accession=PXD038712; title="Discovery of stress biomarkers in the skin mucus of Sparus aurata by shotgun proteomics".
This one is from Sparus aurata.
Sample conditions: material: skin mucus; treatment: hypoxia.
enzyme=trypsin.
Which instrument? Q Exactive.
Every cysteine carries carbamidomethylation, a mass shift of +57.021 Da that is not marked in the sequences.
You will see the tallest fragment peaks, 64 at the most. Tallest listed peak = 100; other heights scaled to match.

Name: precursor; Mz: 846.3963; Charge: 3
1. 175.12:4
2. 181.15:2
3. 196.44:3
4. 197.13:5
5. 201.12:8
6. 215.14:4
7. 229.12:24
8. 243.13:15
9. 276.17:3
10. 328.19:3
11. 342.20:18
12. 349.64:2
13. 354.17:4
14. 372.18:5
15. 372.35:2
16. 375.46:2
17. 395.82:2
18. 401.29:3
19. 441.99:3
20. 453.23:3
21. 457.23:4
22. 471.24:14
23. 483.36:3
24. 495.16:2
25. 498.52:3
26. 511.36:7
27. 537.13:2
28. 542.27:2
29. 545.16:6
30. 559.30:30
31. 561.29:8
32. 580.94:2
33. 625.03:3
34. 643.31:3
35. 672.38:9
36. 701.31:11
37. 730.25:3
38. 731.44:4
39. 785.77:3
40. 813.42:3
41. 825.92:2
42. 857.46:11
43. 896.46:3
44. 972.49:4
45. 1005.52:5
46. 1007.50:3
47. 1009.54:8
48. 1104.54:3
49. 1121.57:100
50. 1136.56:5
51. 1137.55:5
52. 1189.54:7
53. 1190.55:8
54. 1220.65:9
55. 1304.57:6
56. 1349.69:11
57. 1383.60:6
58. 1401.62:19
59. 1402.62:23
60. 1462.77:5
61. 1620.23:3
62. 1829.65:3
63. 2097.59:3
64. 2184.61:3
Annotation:
175.12: y1
276.17: y2
559.30: y4
672.38: y5
857.46: y7
972.49: y8
1189.54: y10
1304.57: y11
1401.62: y12
701.31: y12++
511.36: b5
731.44: b7
1005.52: b9
1136.56: b10
542.27: y4-NH3
1383.60: y12-H2O
483.36: a5
495.16: internal GYNC
545.16: internal PN[Deamidated]GCD
1137.55: b10 isotope
1190.55: y10 isotope
1402.62: y12 isotope
Proposed peptide: KIVGIGYNCMPN[Deamidated]GCDGQLPWTR
Reliability: about even, 40%
Close rivals: none
Precursor neutral mass: 2536.167 Da